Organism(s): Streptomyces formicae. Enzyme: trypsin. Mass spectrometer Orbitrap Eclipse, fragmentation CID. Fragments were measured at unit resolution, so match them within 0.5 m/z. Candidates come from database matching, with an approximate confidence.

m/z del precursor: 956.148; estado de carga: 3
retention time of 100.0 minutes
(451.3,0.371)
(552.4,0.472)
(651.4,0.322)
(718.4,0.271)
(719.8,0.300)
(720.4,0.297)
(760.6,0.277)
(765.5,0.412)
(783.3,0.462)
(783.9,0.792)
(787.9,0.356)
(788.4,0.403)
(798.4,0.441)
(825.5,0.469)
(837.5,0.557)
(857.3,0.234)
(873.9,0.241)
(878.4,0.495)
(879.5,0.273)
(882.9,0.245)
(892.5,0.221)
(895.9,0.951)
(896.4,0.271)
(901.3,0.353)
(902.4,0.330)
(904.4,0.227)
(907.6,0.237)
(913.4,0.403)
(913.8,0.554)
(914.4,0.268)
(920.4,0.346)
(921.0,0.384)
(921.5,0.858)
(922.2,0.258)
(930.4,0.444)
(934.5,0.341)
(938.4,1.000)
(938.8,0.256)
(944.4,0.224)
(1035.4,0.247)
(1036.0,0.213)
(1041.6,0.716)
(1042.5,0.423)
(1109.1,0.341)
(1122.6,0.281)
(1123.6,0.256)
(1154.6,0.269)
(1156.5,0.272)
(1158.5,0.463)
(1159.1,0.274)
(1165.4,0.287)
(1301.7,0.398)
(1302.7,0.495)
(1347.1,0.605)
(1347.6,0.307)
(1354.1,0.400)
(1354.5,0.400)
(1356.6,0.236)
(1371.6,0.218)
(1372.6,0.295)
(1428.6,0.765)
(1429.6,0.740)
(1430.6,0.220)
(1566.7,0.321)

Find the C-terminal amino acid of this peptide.
R, arginine.

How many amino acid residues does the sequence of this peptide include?
A total of 22 residues.

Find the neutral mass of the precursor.
2865.422 Da, calculated as (m/z − 1.00728) × 3.

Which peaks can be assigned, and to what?
ion	m/z
y5	651.4
y6	798.4
y9	1156.5
y12	1371.6
y13	1428.6
y14++	783.3
y15++	857.3
b4	765.5
b5	878.4
b7	1154.6
b8	1301.7
b9++	719.8
b16++	1035.4
b18++	1165.4
b21++	1347.1
y7-NH3	896.4
y16-H2O++ or b14-H2O++	904.4
y7 or y16++	913.4
y8 or b6	1041.6
b5 M+1	879.5
y13 M+1	1429.6

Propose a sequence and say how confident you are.
  (+304.21)-TYPVLYLFHGGGTDQDFITFDR (very high, 99%)

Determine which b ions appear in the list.
b4, b5, b7, b8, b9, b16, b18 and b21.